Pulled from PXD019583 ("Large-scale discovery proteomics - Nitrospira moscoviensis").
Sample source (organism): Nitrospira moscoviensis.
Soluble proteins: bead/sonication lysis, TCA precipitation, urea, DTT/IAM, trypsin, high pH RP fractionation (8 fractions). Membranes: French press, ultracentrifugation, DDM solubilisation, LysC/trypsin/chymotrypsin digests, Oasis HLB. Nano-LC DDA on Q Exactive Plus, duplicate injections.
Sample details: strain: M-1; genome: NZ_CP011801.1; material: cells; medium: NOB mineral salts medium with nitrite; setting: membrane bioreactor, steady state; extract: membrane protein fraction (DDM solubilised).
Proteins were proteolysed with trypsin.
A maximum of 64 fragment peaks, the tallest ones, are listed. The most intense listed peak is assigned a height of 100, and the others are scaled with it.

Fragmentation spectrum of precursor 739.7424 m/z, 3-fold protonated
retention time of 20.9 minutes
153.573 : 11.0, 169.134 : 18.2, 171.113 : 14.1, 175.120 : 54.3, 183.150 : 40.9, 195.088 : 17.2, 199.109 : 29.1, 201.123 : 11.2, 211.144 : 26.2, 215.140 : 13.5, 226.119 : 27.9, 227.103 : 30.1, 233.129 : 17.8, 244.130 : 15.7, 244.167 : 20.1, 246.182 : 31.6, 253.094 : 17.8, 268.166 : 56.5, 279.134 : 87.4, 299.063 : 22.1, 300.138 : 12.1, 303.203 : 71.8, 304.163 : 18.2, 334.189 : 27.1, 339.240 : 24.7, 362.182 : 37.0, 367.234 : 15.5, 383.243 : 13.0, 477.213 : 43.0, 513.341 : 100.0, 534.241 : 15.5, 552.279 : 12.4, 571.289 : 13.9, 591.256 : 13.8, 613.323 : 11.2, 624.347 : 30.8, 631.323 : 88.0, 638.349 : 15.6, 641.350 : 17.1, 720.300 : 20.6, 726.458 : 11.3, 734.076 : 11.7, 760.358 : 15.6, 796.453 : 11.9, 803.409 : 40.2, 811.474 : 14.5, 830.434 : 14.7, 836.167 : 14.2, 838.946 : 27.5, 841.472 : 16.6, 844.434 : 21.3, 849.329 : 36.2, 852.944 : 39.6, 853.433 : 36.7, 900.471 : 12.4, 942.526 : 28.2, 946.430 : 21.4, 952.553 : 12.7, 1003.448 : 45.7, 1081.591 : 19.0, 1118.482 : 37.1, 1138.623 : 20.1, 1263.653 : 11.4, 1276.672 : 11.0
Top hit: (+27.99)-VADKQIRIEGHTDNVPIGVK (confidence 65%); alternatively VADK(+27.99)QIRIEGHTDNVPIGVK (confidence 5%)
Localization is not certain.
Peak annotations for the leading candidate: 513.341 = y5, 303.203 = y3, 268.166 = internal PIG, 803.409 = b14 2+, 852.944 = b15 2+, 246.182 = y2, 199.109 = b2, 942.526 = y9, 844.434 = b15-NH3 2+, 1138.623 = b10, 1081.591 = b9, 841.472 = y8, 638.349 = b11 2+, 367.234 = internal VPIG, 171.113 = a2, 952.553 = b8, 552.279 = b5-H2O, 734.076 = p-NH3 3+, 726.458 = y7